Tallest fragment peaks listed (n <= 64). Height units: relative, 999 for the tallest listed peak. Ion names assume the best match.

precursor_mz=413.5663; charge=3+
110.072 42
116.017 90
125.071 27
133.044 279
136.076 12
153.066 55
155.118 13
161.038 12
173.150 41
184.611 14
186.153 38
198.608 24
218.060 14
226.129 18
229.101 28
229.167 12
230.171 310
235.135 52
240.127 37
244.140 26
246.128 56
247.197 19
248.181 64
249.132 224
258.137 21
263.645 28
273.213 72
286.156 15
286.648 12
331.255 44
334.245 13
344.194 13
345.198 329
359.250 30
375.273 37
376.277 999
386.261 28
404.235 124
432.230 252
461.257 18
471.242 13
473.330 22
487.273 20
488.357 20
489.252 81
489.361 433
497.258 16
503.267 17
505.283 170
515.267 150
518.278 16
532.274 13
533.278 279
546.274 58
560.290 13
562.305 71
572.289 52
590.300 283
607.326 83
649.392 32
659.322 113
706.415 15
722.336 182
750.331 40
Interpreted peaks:
y_1 +K[+229.1629]: 376.277
y_2 +L: 489.361
y_3 +C[+57.0215]: 649.392
y_4 +G: 706.415
y_5^2 +T: 404.235
b_1 +[+229.1629]-N[+0.9840]: 345.198
b_2 +S: 432.230
b_3 +T: 533.278
b_4 +G: 590.300
b_5 +C[+57.0215]: 750.331
y_1-NH3: 359.250
b_3-H2O: 515.267
b_4-H2O: 572.289
a_3: 505.283
a_4: 562.305
a_5: 722.336
int GC[+57.0215]: 218.060
imm. C(cam): 133.044
cleaved tag: 230.171
Potential peptides:
- [+229.1629]-N[+0.9840]STGC[+57.0215]LK[+229.1629] (99%)
Calculated mass: 1237.6742 Da
Cleavages seen: 6 of 6
Protein's organism: Mus musculus
Measured neutral mass: 1237.677 Da
Order not fixed by the main ion series: none

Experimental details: Sample origin: Mus musculus. Experimental condition: strain: C57BL/6J; material: pancreatic islets.